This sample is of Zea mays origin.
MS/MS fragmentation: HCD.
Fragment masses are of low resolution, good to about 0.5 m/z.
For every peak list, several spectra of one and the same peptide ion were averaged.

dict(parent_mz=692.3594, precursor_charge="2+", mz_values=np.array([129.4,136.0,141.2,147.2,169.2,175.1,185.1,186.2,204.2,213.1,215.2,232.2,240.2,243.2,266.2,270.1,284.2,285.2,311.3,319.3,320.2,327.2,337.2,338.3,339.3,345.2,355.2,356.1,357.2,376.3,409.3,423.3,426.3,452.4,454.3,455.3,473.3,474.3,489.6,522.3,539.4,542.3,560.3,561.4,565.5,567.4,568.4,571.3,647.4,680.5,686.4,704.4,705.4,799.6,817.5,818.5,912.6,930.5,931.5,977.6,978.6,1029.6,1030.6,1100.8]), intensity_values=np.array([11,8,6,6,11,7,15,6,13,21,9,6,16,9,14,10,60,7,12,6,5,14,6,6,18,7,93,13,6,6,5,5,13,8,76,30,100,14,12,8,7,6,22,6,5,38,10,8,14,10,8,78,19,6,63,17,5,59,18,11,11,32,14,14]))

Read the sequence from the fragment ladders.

The precursor is at m/z 692.3594, its charge is 2+, and its neutral mass is 1382.704 Da.

The y ladder begins at 19.018 (water plus a proton) and is read from the C-terminus:
y1 147.2: +128.2 = K/Q
y2 204.2: +57.0 = G
y3 319.3: +115.1 = D
y4 376.3: +57.0 = G
y5 473.3: +97.0 = P
y6 560.3: +87.0 = S
y7 647.4: +87.1 = S
y8 704.4: +57.0 = G
y9 817.5: +113.1 = L/I
y10 930.5: +113.0 = L/I
y11 1029.6: +99.1 = V
y12 1100.8: +71.2 = A
MH+ exceeds the last y ion by 282.9, corresponding to a gap that could be P + W

From the N-terminus, the b series, with one proton (1.007) as its origin:
b2 213.1: +212.1 = a gap that could be D + P, or L/I + V
b3 284.2: +71.1 = A
b4 355.2: +71.0 = A
b5 454.3: +99.1 = V
b6 567.4: +113.1 = L/I
b7 680.5: +113.1 = L/I

Sequence with mass gaps: <212.1>AAVLLGSSPGDG(K/Q). L = Leu or Ile.

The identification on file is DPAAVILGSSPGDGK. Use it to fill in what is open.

212.1: DP, 212.080 by calculation
The whole peptide comes to 1382.704 Da, against 1382.704 measured.

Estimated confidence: 0.99
Labelled peaks: y1 147.2, a2 185.1, y2 204.2, b2 213.1, b3-H2O 266.2, b3 284.2, y3 319.3, a4 327.2, b4-H2O 337.2, b4 355.2, b4 13C 356.1, y4 376.3, y9++ 409.3, a5 426.3, b5 454.3, y5 473.3, y5 13C 474.3, a6 539.4, y6-H2O 542.3, y6 560.3, y6 13C 561.4, b6 567.4, b6 13C 568.4, y7 647.4, b7 680.5, y8-H2O 686.4, y8 704.4, y8 13C 705.4, y9-H2O 799.6, y9 817.5, y9 13C 818.5, y10-H2O 912.6, y10 930.5, y10 13C 931.5, y11 1029.6, y11 13C 1030.6, y12 1100.8